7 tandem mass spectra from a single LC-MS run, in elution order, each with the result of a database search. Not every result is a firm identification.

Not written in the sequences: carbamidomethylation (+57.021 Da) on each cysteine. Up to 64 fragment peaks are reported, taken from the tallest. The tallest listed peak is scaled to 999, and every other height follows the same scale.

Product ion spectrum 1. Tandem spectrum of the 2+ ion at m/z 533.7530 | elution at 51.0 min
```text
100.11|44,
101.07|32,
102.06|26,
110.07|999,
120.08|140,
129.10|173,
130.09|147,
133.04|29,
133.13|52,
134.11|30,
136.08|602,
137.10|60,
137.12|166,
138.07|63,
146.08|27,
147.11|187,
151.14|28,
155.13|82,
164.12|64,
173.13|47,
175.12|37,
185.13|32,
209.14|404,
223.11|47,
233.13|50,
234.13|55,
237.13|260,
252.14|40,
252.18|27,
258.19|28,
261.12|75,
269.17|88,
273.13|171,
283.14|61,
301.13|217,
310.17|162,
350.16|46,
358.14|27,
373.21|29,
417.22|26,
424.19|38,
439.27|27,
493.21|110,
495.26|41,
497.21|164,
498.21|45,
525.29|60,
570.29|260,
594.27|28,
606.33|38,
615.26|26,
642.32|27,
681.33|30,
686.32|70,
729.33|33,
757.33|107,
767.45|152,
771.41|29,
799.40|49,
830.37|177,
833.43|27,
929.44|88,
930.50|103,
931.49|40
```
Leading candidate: HVMQ[Deamidated]PYYK, high
Ion assignments: 110.07 -> immonium H; 136.08 -> immonium Y; 209.14 -> a2; 570.29 -> y4; 237.13 -> b2; 147.11 -> y1; 830.37 -> y6; 129.10 -> y1-H2O; 497.21 -> b4; 310.17 -> y2; 130.09 -> y1-NH3; 757.33 -> b6; 929.44 -> y7; 261.12 -> int PY; 233.13 -> int PY-CO; 350.16 -> b3-H2O; 424.19 -> int PYY; 729.33 -> a6; 594.27 -> b5; 358.14 -> int MQ[Deamidated]P

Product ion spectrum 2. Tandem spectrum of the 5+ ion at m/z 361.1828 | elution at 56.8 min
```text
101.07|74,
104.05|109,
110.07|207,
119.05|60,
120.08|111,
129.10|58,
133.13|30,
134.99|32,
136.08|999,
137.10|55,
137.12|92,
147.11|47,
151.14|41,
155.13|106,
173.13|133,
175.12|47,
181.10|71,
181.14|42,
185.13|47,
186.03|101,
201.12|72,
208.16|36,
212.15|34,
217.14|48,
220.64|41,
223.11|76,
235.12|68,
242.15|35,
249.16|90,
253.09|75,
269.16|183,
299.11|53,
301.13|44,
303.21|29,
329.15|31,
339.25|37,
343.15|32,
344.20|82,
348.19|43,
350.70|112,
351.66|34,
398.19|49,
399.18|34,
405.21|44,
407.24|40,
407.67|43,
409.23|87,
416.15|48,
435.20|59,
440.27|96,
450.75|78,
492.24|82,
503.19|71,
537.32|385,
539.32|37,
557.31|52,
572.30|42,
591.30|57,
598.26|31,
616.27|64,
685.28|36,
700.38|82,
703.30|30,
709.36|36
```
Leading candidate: SYHDLSQASLYPHRK, high
Ion assignments: 136.08 -> immonium Y; 537.32 -> y4; 110.07 -> immonium H; 269.16 -> y4++; 173.13 -> int LS-CO; 350.70 -> y5++; 440.27 -> y3; 700.38 -> y5; 450.75 -> y7++; 223.11 -> a2; 253.09 -> int HD; 101.07 -> immonium Q; 201.12 -> int LS; 503.19 -> b4; 235.12 -> int PH; 616.27 -> b5; 129.10 -> y1-H2O; 416.15 -> int YHD; 147.11 -> y1; 301.13 -> int YH; 407.67 -> b7-NH3++; 220.64 -> y3++; 407.24 -> y6++; 685.28 -> b6-H2O; 343.15 -> b6-H2O++; 598.26 -> b5-H2O; 703.30 -> b6; 303.21 -> y2

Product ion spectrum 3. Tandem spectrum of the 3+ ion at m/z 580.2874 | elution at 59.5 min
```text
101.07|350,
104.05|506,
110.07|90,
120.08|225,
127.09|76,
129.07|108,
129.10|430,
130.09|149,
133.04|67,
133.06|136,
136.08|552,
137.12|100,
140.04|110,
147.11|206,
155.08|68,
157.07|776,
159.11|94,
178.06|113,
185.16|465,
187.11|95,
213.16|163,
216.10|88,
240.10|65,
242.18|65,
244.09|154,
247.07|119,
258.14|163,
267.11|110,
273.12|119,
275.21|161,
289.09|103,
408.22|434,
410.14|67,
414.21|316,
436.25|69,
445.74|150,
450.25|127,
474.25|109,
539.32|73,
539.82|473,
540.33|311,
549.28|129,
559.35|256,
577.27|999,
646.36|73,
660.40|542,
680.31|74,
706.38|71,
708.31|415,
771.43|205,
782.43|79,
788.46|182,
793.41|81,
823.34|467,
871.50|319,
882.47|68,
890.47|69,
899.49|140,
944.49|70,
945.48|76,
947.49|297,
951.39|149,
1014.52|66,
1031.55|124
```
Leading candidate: [Acetyl]-NSVAYMDQQTGNLKK, fairly high
Ion assignments: 577.27 -> b5; 136.08 -> immonium Y; 660.40 -> y6; 104.05 -> immonium M; 823.34 -> b7; 129.10 -> y1-H2O; 708.31 -> b6; 101.07 -> immonium Q; 559.35 -> y5; 147.11 -> y1; 771.43 -> y7-NH3; 788.46 -> y7; 258.14 -> int SVA; 275.21 -> y2; 244.09 -> b2; 130.09 -> y1-NH3; 951.39 -> b8; 899.49 -> y8-NH3; 450.25 -> y8-NH3++; 1031.55 -> y9; 273.12 -> int TGN; 247.07 -> int MD; 129.07 -> a1; 187.11 -> int SV; 159.11 -> int SV-CO; 216.10 -> a2; 410.14 -> int YMD; 1014.52 -> y9-NH3; 242.18 -> int LK

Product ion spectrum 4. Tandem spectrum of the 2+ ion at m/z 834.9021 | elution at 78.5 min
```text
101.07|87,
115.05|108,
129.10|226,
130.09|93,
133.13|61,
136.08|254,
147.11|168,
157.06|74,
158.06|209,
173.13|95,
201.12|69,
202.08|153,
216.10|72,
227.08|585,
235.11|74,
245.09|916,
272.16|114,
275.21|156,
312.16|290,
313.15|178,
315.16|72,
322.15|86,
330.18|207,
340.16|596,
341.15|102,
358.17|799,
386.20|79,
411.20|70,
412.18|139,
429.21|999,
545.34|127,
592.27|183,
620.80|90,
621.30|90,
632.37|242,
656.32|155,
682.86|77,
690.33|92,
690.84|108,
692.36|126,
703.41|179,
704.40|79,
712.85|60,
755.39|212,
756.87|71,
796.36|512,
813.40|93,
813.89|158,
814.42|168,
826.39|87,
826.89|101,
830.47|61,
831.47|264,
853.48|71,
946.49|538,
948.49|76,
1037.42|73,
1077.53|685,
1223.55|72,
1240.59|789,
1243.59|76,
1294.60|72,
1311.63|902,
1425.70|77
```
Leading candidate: [Carbamyl]-NSIAYMDQASGNVKK, high
Ion assignments: 429.21 -> b4; 245.09 -> b2; 1311.63 -> y12; 358.17 -> b3; 1240.59 -> y11; 1077.53 -> y10; 340.16 -> b3-H2O; 227.08 -> b2-H2O; 946.49 -> y9; 831.47 -> y8; 136.08 -> immonium Y; 632.37 -> y6; 129.10 -> y1-H2O; 158.06 -> b1; 330.18 -> a3; 592.27 -> b5; 703.41 -> y7; 147.11 -> y1; 275.21 -> y2; 656.32 -> y12++; 412.18 -> b4-NH3; 545.34 -> y5; 272.16 -> int SIA; 341.15 -> b3-NH3; 826.89 -> parent-NH3++ M+1; 173.13 -> int SI-CO; 130.09 -> y1-NH3; 621.30 -> y11++ M+1; 620.80 -> y11++; 826.39 -> parent-NH3++; 101.07 -> immonium Q; 235.11 -> int AY; 1037.42 -> b9; 216.10 -> int ASG; 1223.55 -> y11-NH3; 1294.60 -> y12-NH3; 411.20 -> b4-H2O; 201.12 -> int SI

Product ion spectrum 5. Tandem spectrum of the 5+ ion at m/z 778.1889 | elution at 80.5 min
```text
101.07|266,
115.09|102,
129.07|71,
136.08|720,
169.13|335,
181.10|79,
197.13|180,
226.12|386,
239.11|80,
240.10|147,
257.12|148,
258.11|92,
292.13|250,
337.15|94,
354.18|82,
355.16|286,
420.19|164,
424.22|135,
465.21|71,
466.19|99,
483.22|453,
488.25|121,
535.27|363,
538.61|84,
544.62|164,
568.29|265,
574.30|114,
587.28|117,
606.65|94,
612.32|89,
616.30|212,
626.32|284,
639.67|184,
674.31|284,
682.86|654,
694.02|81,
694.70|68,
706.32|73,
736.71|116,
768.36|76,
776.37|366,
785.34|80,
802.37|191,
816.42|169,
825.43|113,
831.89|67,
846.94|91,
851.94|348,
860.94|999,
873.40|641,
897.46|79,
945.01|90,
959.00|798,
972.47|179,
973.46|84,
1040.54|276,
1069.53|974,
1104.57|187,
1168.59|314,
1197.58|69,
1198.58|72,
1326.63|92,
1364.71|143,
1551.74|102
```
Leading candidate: RPLEQQQPHHIPTSAPVYQQPQQ[Deamidated]QPVAQSYGGYK, low / RPLEQQQPHHIPTSAPVYQQPQQQ[Deamidated]PVAQSYGGYK, low / RPLEQQQPHHIPTSAPVYQQPQ[Deamidated]QQPVAQSYGGYK, very low
Ion assignments (top candidate): 860.94 -> b15++; 1069.53 -> y10; 959.00 -> b17++; 136.08 -> immonium Y; 682.86 -> b11++; 873.40 -> y8; 483.22 -> int QPQQ[Deamidated]; 226.12 -> int QP; 776.37 -> y14++; 535.27 -> y10++; 851.94 -> b15-H2O++; 169.13 -> int PV-CO; 1168.59 -> b20++; 355.16 -> int PQQ[Deamidated]; 626.32 -> b10++; 674.31 -> y6; 1040.54 -> b18++; 101.07 -> immonium Q; 292.13 -> int YQ; 616.30 -> int PVYQQ; 802.37 -> y7; 1104.57 -> b19++; 639.67 -> b17+++; 197.13 -> int PV; 972.47 -> y9; 816.42 -> b14-H2O++; 420.19 -> int YQQ; 257.12 -> int QQ; 240.10 -> int EQ-H2O; 1364.71 -> b11; 424.22 -> y4; 488.25 -> int PVYQ; 587.28 -> y5; 736.71 -> b19+++; 574.30 -> b15+++; 825.43 -> b14++; 1551.74 -> y14; 606.65 -> b16+++; 1326.63 -> y12; 258.11 -> int EQ; 354.18 -> int QQP; 694.02 -> b18+++; 785.34 -> y7-NH3; 897.46 -> b23+++; 1198.58 -> y11 M+1; 1197.58 -> y11; 831.89 -> y15-NH3++

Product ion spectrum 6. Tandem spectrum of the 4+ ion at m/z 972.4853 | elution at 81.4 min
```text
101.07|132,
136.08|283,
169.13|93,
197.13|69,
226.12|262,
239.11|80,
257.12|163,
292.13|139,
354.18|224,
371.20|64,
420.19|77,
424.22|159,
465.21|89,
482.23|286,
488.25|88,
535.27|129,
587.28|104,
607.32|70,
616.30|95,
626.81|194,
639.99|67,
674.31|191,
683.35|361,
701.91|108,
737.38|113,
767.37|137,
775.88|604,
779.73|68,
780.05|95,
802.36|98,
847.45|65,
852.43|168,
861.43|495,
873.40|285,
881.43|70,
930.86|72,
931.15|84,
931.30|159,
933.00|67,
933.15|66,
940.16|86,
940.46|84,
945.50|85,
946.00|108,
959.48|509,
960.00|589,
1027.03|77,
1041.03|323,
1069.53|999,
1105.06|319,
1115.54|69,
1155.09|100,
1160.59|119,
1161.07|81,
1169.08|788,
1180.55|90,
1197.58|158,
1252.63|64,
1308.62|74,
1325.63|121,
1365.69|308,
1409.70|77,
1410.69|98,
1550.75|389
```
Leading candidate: RPLEQQQ[Deamidated]PHHIPTSAPVYQQPQQQPVAQSYGGYK, very low / RPLEQQ[Deamidated]QPHHIPTSAPVYQQPQQQPVAQSYGGYK, very low / RPLEQ[Deamidated]QQPHHIPTSAPVYQQPQQQPVAQSYGGYK, very low
Ion assignments (top candidate): 1069.53 -> y10; 1169.08 -> b20++; 775.88 -> y14++; 959.48 -> b17++; 861.43 -> b15++; 1550.75 -> y14; 683.35 -> b11++; 1041.03 -> b18++; 1105.06 -> b19++; 1365.69 -> b11; 482.23 -> int QQPQ; 873.40 -> y8; 136.08 -> immonium Y; 226.12 -> int QP; 354.18 -> int QQP; 626.81 -> b10++; 674.31 -> y6; 852.43 -> b15-H2O++; 257.12 -> int QQ; 424.22 -> y4; 1197.58 -> y11; 292.13 -> int YQ; 767.37 -> y14-NH3++; 101.07 -> immonium Q; 535.27 -> y10++; 1325.63 -> y12; 1160.59 -> b20-NH3++; 587.28 -> y5; 802.36 -> y7; 616.30 -> int PVYQQ; 169.13 -> int PV-CO; 1180.55 -> y11-NH3; 488.25 -> b12+++; 1409.70 -> b24++; 420.19 -> int YQQ; 1308.62 -> y12-NH3; 881.43 -> b7; 607.32 -> b5-NH3; 1115.54 -> b9; 197.13 -> int PV; 779.73 -> b20+++; 639.99 -> b17+++; 1252.63 -> b10

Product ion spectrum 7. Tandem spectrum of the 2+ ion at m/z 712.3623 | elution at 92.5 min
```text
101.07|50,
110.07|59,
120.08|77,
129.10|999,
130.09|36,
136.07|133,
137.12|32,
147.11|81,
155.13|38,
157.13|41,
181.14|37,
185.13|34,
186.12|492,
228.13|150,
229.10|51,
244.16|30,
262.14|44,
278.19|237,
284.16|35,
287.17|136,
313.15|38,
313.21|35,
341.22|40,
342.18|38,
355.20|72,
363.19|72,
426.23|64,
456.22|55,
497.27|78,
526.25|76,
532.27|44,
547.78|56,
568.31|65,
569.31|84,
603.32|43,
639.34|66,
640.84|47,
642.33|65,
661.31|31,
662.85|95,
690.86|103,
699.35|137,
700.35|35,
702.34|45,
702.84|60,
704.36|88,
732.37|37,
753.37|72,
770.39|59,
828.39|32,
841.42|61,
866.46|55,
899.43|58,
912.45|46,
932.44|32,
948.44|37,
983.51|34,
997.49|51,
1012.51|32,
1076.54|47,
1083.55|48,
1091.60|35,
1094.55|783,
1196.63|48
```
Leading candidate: [Carbamyl]-TGKPMINLYTDK, high
Ion assignments: 129.10 -> y1-H2O; 1094.55 -> y9; 136.07 -> immonium Y; 569.31 -> int PMINL; 147.11 -> y1; 526.25 -> y4; 363.19 -> y3; 753.37 -> y6; 639.34 -> y5; 547.78 -> y9++; 456.22 -> int PMIN; 866.46 -> y7; 997.49 -> y8; 1076.54 -> y9-H2O; 262.14 -> y2; 603.32 -> y10-NH3++; 341.22 -> int INL; 342.18 -> int PMI; 313.15 -> b3-NH3; 732.37 -> int PMINLY; 130.09 -> y1-NH3

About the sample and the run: Species: Homo sapiens. Conditions of this sample: material: cultured cells; method: SILAC triplex (light, medium, heavy), Q Exactive HCD DDA; mixed cell types: embryonic stem cells, embryonic stem cell-derived MSC, bone marrow-derived MSC; extract: nuclear protein fraction; fraction: 11. Digested with trypsin. The method of fragmentation was HCD.